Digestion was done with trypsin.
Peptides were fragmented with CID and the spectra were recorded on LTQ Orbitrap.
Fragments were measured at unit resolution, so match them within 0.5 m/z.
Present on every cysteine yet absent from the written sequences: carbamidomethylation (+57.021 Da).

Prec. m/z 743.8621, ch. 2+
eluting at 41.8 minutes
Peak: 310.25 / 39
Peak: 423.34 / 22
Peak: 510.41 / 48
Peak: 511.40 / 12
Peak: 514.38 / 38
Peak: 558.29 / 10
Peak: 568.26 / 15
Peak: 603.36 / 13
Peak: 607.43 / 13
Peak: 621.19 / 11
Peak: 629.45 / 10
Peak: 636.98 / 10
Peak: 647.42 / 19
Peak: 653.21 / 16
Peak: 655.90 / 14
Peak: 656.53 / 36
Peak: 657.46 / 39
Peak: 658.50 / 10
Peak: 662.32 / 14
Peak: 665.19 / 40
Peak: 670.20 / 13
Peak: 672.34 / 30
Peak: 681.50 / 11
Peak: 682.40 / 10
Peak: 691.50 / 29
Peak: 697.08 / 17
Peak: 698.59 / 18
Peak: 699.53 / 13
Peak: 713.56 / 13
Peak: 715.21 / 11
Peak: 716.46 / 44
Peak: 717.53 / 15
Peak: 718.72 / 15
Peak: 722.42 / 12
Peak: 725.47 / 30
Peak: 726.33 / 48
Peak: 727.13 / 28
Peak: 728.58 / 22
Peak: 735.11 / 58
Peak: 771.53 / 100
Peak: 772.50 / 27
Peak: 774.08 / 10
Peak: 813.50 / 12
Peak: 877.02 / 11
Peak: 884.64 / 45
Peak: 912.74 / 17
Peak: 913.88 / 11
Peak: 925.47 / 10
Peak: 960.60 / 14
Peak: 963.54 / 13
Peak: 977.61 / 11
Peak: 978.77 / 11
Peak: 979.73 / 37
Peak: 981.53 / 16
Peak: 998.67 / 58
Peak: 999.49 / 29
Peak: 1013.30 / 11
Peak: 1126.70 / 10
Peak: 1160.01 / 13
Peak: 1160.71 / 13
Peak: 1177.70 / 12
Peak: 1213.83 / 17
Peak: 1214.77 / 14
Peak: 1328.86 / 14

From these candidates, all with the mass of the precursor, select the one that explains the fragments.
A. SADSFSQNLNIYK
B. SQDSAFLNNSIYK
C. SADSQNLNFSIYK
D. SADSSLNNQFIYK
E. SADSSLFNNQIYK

Answer C: SADSQNLNFSIYK. The b and y ion matches total 9 for A, 6 for B, 16 for C, 9 for D and 8 for E.

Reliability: confident, 99%
Fragment matches: 310.25 = y2; 423.34 = y3; 510.41 = y4; 511.40 = y4 M+1; 603.36 = b6; 607.43 = y10++; 657.46 = y5; 658.50 = y5 M+1; 665.19 = y11++; 716.46 = b7; 717.53 = b7 M+1; 735.11 = precursor-H2O++; 771.53 = y6; 772.50 = y6 M+1; 813.50 = b8-NH3; 884.64 = y7; 960.60 = b9-NH3; 977.61 = b9; 998.67 = y8; 999.49 = y8 M+1; 1126.70 = y9; 1160.71 = b11-NH3; 1177.70 = b11; 1213.83 = y10; 1214.77 = y10 M+1; 1328.86 = y11